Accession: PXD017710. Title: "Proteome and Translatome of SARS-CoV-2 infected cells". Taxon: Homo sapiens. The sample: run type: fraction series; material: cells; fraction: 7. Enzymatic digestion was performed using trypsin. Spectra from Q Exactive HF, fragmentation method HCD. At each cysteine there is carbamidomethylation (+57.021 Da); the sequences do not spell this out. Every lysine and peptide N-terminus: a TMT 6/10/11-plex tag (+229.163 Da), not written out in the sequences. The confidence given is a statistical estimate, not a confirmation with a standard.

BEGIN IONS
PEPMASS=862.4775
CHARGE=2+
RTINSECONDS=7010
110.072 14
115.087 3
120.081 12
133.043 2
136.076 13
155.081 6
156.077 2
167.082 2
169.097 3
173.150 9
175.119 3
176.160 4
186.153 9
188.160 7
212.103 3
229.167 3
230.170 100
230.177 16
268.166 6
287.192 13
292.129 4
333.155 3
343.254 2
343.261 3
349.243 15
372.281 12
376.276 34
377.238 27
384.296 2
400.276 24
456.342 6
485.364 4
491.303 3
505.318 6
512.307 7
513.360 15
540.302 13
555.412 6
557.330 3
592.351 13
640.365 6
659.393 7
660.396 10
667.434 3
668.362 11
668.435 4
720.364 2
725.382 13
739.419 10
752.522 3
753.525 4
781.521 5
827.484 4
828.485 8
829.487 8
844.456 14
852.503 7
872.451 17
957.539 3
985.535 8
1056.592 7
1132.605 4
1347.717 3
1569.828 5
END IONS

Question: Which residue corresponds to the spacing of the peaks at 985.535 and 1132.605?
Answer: Gap of 147.070 observed, consistent with residue mass 147.068 for phenylalanine (F).

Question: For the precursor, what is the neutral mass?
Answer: 1722.940 Da, found by subtracting 1.00728 from the m/z and multiplying the difference by 2.

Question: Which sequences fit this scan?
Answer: FYQGFLFSEK
How sure: near certain, 99%

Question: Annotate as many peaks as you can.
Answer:
120.081  imm. F
136.076  imm. Y
230.170  tag ion
333.155  int(QGF)
349.243  a1
376.276  y1
377.238  b1
505.318  y2
512.307  a2
540.302  b2
592.351  y3
640.365  a3
668.362  b3
725.382  b4
739.419  y4
844.456  a5
852.503  y5
872.451  b5
957.539  a6
985.535  b6
1056.592  y7
1132.605  b7
1347.717  y9